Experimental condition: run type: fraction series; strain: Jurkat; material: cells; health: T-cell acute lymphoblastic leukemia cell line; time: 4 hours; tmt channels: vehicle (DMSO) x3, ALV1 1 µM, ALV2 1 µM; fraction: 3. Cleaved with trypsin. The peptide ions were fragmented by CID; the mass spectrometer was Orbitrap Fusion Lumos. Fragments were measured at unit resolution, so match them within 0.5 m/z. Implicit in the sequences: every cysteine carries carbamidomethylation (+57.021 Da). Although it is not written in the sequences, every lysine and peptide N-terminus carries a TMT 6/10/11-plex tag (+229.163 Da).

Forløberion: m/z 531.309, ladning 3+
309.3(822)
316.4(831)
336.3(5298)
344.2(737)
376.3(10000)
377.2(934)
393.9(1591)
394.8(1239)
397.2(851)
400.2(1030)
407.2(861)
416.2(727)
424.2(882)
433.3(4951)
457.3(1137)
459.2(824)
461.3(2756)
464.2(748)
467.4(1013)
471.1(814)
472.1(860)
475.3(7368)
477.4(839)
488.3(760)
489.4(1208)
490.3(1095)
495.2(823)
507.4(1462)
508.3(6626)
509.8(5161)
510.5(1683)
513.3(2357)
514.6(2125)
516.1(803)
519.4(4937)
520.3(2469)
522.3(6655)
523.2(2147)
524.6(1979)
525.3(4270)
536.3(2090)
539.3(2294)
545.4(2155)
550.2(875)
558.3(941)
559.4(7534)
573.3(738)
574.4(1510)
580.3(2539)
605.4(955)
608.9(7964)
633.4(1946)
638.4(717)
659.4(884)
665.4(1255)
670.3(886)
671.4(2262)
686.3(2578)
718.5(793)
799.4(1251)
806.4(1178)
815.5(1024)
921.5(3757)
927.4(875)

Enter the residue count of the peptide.
10 residues long.

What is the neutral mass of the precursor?
(m/z − 1.00728) × 3 = 1590.905 Da.

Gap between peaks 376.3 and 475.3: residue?
The separation is 99.0, consistent with valine (V) at residue mass 99.1.

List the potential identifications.
QSLTM[Oxidation]DPVVK - 99%

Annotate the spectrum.
376.3 y1
475.3 y2
671.4 y4
336.3 y4^2+
393.9 y5^2+
467.4 y6^2+
558.3 b3
659.4 b4
806.4 b5
921.5 b6
461.3 b6^2+
509.8 b7^2+
559.4 b8^2+
608.9 b9^2+
457.3 y2-H2O
574.4 y3 or y8^2+
525.3 precursor-H2O^3+
377.2 y1 isotope

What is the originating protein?
Heat shock 70 kDa protein 4 (HSPA4, P34932), residues 755 to 764.